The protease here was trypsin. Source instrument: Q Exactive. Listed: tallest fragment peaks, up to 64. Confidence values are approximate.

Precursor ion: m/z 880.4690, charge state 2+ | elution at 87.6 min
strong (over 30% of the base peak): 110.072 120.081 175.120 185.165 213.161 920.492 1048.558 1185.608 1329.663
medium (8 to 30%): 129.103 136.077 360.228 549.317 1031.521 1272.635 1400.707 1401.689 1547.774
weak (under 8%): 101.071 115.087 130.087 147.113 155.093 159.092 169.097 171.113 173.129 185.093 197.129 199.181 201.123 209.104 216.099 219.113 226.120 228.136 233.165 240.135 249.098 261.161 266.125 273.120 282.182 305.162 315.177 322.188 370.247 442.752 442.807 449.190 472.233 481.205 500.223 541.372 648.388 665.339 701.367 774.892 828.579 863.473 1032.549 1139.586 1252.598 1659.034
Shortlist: {"VLFAGSHQGSQVNLFR": "99%"}
Formula: C79H122N24O22
Monoisotopic mass: 1758.9166 Da
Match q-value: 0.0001
Measured neutral mass: 1758.923 Da
Order not fixed by the main ion series: V1-L2, S10-Q11, N13-L14
Fragment ions: 101.071 -> Imm-Q | 110.072 -> Imm-H | 120.081 -> Imm-F | 175.120 -> y_1 | 185.165 -> a_2 | 213.161 -> b_2 | 216.099 -> SQ internal | 219.113 -> FA internal | 228.136 -> QV internal | 233.165 -> LF-CO internal | 261.161 -> LF internal | 266.125 -> HQ internal | 273.120 -> QGS internal | 305.162 -> y_2-NH3 | 322.188 -> y_2 | 360.228 -> b_3 | 549.317 -> y_4 | 648.388 -> y_5 | 665.339 -> y_12++ | 863.473 -> y_7 | 920.492 -> y_8 | 1031.521 -> y_9-NH3 | 1048.558 -> y_9 | 1185.608 -> y_10 | 1272.635 -> y_11 | 1329.663 -> y_12 | 1400.707 -> y_13 | 1547.774 -> y_14